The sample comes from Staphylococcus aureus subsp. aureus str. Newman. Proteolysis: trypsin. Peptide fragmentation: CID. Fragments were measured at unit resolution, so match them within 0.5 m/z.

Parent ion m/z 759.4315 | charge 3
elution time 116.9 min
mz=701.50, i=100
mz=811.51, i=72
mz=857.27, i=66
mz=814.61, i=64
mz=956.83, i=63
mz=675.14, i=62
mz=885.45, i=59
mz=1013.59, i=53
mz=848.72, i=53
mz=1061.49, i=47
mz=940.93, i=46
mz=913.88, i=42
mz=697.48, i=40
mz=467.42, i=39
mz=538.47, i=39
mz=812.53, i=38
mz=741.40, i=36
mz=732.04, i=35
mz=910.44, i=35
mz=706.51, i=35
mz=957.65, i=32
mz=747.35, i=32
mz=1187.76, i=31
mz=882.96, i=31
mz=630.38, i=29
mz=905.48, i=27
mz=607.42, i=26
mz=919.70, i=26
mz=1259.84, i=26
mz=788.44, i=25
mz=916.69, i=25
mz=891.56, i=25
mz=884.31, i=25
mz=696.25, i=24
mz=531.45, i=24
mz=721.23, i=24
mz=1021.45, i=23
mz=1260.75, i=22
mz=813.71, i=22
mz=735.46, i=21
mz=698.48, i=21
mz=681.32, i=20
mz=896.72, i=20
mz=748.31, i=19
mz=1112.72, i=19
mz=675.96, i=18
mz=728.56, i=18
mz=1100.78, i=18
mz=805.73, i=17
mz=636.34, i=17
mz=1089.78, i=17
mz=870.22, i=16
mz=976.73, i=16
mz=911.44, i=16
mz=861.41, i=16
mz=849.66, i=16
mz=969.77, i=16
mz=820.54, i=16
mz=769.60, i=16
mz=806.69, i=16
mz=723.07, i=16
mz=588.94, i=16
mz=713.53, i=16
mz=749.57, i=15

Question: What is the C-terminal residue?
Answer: Lysine, i.e. K.

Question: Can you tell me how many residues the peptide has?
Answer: Number of residues: 23.

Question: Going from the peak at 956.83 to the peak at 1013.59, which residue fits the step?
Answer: A gap of 56.76 fits glycine (G), residue mass 57.02.

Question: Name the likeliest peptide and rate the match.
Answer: VAK[Label:13C(6)15N(2)]EEGILAGISSGAAIYAAIQK[Label:13C(6)15N(2)], 0.99

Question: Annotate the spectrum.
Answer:
- 467.42: y4
- 538.47: y5
- 701.50: y6
- 814.61: y7
- 956.83: y9
- 1013.59: y10
- 1100.78: y11
- 1187.76: y12
- 735.46: b7
- 848.72: b8
- 919.70: b9
- 1089.78: b11
- 588.94: b12^2+
- 732.04: b16^2+
- 788.44: b17^2+
- 870.22: b18^2+
- 905.48: b19^2+
- 940.93: b20^2+
- 1061.49: b22^2+
- 723.07: b16-H2O^2+
- 896.72: b19-H2O^2+
- 976.73: b10 or y20-H2O^2+
- 849.66: b8 iso1
- 957.65: y9 iso1

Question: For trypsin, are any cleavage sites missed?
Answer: Missed sites: 0.

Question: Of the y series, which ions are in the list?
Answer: y4, y5, y6, y7, y9, y10, y11 and y12.